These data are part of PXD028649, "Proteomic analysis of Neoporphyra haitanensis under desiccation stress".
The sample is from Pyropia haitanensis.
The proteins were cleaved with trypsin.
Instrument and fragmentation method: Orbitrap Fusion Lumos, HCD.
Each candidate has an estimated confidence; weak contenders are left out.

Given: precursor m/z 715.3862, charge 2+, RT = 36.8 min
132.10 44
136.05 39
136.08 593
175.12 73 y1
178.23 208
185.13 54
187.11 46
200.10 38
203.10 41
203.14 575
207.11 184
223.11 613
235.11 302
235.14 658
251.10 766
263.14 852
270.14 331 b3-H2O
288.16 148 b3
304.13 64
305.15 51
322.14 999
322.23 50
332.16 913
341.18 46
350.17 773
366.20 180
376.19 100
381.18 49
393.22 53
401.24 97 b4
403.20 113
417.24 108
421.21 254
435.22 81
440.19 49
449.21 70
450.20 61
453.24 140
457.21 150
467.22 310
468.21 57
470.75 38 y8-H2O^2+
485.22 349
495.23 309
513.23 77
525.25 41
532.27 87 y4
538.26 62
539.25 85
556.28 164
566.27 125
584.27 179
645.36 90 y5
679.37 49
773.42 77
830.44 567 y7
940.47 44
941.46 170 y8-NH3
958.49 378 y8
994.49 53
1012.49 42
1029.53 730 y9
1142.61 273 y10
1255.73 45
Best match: SSILAQGQLDIER
Confidence: near certain
PTMs: none; Theoretical neutral mass: 1428.7573 Da; Precursor error: +0.4 ppm; Cleavages seen: 7 of 12; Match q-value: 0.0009; Stretches of unproven order: S1-I3, G7-Q8, D10-E12